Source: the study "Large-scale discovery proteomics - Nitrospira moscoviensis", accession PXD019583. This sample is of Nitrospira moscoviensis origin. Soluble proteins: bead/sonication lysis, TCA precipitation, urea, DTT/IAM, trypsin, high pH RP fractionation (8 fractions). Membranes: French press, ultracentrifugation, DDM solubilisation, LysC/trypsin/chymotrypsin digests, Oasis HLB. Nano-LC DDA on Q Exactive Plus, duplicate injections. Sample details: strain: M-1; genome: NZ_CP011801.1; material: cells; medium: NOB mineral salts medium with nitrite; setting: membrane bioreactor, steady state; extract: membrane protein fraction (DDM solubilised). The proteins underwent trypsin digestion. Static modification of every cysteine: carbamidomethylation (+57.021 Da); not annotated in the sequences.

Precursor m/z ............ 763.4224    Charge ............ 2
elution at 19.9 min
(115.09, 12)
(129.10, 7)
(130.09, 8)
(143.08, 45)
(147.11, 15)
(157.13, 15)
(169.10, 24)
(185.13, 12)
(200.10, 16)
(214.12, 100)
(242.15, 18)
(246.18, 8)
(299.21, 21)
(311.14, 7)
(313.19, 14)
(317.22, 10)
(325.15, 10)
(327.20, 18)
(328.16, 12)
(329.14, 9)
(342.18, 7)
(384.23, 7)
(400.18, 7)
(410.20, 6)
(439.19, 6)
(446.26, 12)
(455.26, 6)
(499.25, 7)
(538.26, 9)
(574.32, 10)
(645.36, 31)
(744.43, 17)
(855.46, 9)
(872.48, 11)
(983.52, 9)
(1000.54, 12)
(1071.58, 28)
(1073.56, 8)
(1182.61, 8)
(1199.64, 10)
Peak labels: 147.11 (y1), 246.18 (y2), 317.22 (y3), 446.26 (y4), 574.32 (y5), 645.36 (y6), 744.43 (y7), 872.48 (y8), 1000.54 (y9), 1071.58 (y10), 1199.64 (y11), 143.08 (b2), 214.12 (b3), 327.20 (b4), 455.26 (b5), 129.10 (y1-H2O), 130.09 (y1-NH3), 299.21 (y3-H2O), 855.46 (y8-NH3), 983.52 (y9-NH3), 1182.61 (y11-NH3), 115.09 (a2), 157.13 (int. AL-CO), 185.13 (int. AL), 200.10 (int. QA), 242.15 (int. LQ), 311.14 (int. AQE-H2O), 313.19 (int. ALQ), 328.16 (int. QAQ), 329.14 (int. AQE), 384.23 (int. AALQ), 400.18 (int. AQEA)
Proposed sequence: AAALQAQQVAQEAVK, probability 99%
Elemental formula: C65H112N20O22
Precursor mass error: +2.8 ppm
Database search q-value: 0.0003